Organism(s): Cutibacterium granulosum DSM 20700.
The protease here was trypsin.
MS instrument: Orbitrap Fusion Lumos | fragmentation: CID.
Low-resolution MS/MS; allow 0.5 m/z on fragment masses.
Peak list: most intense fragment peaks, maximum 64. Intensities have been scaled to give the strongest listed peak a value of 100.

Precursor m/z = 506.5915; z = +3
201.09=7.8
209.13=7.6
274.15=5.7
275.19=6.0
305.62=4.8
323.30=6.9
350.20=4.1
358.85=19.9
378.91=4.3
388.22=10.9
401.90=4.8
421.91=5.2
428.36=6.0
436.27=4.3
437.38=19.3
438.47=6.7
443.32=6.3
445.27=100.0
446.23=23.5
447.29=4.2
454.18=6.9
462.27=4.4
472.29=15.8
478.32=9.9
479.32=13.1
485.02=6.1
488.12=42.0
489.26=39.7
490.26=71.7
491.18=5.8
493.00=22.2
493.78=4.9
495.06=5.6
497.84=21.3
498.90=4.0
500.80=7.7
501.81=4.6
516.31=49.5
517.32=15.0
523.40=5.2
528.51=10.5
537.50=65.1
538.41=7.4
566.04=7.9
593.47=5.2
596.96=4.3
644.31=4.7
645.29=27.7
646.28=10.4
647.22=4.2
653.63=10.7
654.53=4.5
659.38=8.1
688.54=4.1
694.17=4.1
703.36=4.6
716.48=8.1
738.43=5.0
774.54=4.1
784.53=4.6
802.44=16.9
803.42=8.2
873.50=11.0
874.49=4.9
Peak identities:
274.15	y2
358.85	y7++
388.22	y3
401.90	b7++
437.38	b8++
445.27	y4
446.23	y4 isotope
493.00	b9-H2O++
516.31	y5
517.32	y5 isotope
528.51	b10-H2O++
537.50	b10++
644.31	y12++
645.29	y6
646.28	y6 isotope
703.36	b6
716.48	y7
802.44	b7
803.42	b7 isotope
873.50	b8
874.49	b8 isotope
Peptide: MVTHFSVAEAGNVR (99%)
PTMs: none; Chemical formula: C65H104N20O20S; Error: +4.6 ppm; Matched intensity: 51%; Bonds covered: 8 of 13; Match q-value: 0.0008; From protein: 2-hydroxyhepta-2,4-diene-1,7-dioate isomerase (H641_02419, U1GI36); Location: 198-211; Precursor neutral mass: 1516.753 Da; Residues the ladder does not order: M1-V2, T3-S6, V13-R14